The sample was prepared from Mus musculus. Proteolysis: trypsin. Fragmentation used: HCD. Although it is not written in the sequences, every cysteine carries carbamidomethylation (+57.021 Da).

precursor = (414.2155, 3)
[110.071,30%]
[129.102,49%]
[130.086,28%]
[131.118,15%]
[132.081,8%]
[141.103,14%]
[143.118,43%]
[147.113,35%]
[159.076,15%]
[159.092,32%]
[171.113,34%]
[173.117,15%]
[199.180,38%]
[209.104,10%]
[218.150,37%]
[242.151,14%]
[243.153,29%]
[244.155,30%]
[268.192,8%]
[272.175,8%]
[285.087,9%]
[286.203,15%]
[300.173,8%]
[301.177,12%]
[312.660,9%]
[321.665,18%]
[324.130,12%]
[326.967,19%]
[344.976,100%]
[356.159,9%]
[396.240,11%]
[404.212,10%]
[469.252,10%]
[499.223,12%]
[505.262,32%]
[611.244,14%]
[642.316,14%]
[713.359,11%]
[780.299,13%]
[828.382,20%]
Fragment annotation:
mz,ion
147.113,y1 +K
218.150,y2 +A
404.212,y4 +GE
505.262,y5 +T
642.316,y6 +H
321.665,y6++
713.359,y7 +A
828.382,y8 +D
129.102,y1-H2O
130.086,y1-NH3
312.660,y6-H2O++
499.223,y9-NH3++
199.180,a2
324.130,int. DAH
110.071,H immonium
159.092,W immonium
Proposed sequence: IIWDAHTGEAK [0.99]
Calculated monoisotopic mass: 1239.6248 Da
Error: -0.1 ppm
Explained intensity: 45%
Precursor neutral mass: 1239.625 Da
Specificity: one end was not made by the enzyme